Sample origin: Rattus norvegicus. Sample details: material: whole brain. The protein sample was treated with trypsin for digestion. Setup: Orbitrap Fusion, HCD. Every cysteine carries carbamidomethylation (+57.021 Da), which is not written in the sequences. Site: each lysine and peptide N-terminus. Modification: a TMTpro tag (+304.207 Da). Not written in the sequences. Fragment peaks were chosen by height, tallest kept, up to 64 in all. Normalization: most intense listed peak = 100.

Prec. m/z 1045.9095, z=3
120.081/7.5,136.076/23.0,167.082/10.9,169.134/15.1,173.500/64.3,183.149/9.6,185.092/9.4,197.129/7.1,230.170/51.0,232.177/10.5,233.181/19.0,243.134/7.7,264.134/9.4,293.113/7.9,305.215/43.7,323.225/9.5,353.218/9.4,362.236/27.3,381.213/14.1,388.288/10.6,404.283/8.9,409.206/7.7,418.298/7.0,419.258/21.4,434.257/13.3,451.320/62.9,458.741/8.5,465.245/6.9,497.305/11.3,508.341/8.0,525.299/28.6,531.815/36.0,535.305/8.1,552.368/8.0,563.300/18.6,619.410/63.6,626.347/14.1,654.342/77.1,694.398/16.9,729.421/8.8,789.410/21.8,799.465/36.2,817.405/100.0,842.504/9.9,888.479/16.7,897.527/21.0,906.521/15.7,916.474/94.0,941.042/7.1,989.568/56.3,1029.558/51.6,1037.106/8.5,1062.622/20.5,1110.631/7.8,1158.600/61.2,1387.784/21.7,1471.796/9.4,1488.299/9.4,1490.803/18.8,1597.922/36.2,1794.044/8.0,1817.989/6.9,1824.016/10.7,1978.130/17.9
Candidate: GYEYVLEPSPVPLPLDRPQETK
ID confidence: secure
PTMs: only the fixed ones | Formula: C132[13C]14H229N29[15N]4O42 | Calculated monoisotopic mass: 3134.7149 Da | Precursor mass error: -2.6 ppm | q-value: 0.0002 | From protein: RCC1 like (Rcc1l, A0ABK0M5M7) | Species: Rattus norvegicus
Fragment ions:
120.081/7.5 ?,136.076/23.0 Imm-Y,167.082/10.9 int(PS-H2O),169.134/15.1 int(PV-CO),173.500/64.3 ?,183.149/9.6 ?,185.092/9.4 int(PS),197.129/7.1 int(PV),230.170/51.0 ?,232.177/10.5 ?,233.181/19.0 ?,243.134/7.7 int(LE),264.134/9.4 ?,293.113/7.9 int(YE),305.215/43.7 whole tag,323.225/9.5 ?,353.218/9.4 ?,362.236/27.3 b_1,381.213/14.1 int(PSPV),388.288/10.6 ?,404.283/8.9 ?,409.206/7.7 ?,418.298/7.0 ?,419.258/21.4 ?,434.257/13.3 ?,451.320/62.9 y_1,458.741/8.5 ?,465.245/6.9 ?,497.305/11.3 a_2,508.341/8.0 ?,525.299/28.6 b_2,531.815/36.0 y_6 2+,535.305/8.1 ?,552.368/8.0 y_2,563.300/18.6 ?,619.410/63.6 ?,626.347/14.1 a_3,654.342/77.1 b_3,694.398/16.9 y_9 2+,729.421/8.8 ?,789.410/21.8 a_4,799.465/36.2 y_11 2+,817.405/100.0 b_4,842.504/9.9 ?,888.479/16.7 a_5,897.527/21.0 y_13 2+,906.521/15.7 y_5,916.474/94.0 b_5,941.042/7.1 y_14 2+,989.568/56.3 y_15 2+,1029.558/51.6 b_6,1037.106/8.5 ?,1062.622/20.5 y_6,1110.631/7.8 y_17 2+,1158.600/61.2 b_7,1387.784/21.7 y_9,1471.796/9.4 ?,1488.299/9.4 ?,1490.803/18.8 ?,1597.922/36.2 y_11,1794.044/8.0 y_13,1817.989/6.9 ?,1824.016/10.7 ?,1978.130/17.9 y_15